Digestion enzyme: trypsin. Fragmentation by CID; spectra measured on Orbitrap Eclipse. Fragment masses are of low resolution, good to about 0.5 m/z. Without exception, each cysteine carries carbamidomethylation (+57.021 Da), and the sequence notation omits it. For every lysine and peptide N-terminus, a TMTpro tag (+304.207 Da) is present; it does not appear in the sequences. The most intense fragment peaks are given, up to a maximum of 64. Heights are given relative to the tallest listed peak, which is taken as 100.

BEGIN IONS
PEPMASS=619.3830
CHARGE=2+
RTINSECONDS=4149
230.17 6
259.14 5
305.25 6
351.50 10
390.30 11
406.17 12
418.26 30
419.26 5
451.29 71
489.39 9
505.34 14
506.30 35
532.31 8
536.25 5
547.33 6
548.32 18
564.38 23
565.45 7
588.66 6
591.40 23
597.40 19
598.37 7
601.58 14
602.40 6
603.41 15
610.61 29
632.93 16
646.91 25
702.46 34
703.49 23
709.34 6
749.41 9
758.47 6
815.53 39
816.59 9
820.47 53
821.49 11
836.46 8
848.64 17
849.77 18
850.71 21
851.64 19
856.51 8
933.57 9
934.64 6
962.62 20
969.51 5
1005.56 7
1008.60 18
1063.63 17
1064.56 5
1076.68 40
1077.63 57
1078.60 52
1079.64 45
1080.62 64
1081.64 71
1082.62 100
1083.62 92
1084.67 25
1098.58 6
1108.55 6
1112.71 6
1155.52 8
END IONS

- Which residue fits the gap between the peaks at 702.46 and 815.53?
  The residue mass of leucine or isoleucine (L/I) is 113.08, which matches the gap of 113.07.

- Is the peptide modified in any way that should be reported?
  No.

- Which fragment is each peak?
    536.25 y(4)
  749.41 y(6) +NV
  820.47 y(7) +A
  418.26 b(1) +L
  489.39 b(2) +A
  603.41 b(3) +N
  702.46 b(4) +V
  815.53 b(5) +L
  962.62 b(6) +F
  1063.63 b(7) +T
  259.14 y(2)-NH3
  406.17 y(3)-NH3
  390.30 a(1)
  610.61 precursor-H2O^2+
  419.26 b(1) isotope
  816.59 b(5) isotope
  821.49 y(7) isotope
  1064.56 b(7) isotope

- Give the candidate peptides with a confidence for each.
  1. LANVLFTR, very strong, 99%

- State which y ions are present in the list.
  y4, y6 and y7.

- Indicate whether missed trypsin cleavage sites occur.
  Zero.

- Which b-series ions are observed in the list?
  b1, b2, b3, b4, b5, b6 and b7.